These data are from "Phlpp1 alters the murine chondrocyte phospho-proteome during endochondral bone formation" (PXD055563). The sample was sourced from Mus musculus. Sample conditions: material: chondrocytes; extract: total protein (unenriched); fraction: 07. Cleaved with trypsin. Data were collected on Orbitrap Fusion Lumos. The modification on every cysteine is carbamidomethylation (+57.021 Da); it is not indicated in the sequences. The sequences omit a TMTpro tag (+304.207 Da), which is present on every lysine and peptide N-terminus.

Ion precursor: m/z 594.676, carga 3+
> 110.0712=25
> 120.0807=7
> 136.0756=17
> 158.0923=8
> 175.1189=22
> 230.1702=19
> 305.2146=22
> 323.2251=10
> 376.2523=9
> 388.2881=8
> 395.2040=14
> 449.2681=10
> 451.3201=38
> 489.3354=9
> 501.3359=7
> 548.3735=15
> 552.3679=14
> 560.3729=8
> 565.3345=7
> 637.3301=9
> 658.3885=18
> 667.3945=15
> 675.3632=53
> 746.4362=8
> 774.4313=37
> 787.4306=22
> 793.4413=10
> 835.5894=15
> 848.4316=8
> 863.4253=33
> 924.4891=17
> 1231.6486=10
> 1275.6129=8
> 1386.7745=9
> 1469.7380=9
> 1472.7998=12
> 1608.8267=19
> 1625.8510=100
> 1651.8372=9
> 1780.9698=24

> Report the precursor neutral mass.
It comes to 1781.006 Da, via (m/z − 1.00728) × 3.

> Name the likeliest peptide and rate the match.
SGPEVLEVDTK (confident)

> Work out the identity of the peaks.
ion	m/z
y1	451.3201
y2	552.3679
y3	667.3945
b2	449.2681
b4	675.3632
b5	774.4313
a5	746.4362
whole tag	305.2146

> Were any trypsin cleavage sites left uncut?
No.

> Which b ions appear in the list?
b2, b4 and b5.

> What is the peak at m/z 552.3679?
The identity of the m/z 552.3679 peak is y2: the last 2 residues (TK), charge 1+.

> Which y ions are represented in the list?
y1, y2 and y3.